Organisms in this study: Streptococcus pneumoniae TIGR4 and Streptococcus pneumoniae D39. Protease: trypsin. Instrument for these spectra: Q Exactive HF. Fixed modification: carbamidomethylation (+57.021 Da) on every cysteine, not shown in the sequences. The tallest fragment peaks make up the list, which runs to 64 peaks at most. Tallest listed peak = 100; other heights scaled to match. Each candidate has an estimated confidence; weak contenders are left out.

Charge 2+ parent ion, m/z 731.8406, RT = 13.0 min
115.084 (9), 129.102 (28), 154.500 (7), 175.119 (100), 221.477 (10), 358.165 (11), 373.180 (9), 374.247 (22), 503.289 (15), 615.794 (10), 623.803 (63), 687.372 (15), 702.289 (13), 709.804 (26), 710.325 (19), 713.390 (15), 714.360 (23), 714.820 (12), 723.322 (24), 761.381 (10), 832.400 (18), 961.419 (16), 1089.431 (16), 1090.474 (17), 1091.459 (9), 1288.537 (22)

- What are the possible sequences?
  TDREEAEEEAKR 0.99

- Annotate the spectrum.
  175.119 [y_1]; 373.180 [b_3]; 374.247 [y_3]; 503.289 [y_4]; 623.803 [y_10(2+)]; 702.289 [b_6]; 723.322 [prec-NH3(2+)]; 761.381 [y_6]; 832.400 [y_7]; 1089.431 [b_9]; 1090.474 [y_9]; 1288.537 [b_11]

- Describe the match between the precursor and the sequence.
  Theory gives m/z 731.8421; the error is then -2.0 ppm.

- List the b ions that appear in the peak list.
  b3, b6, b9 and b11.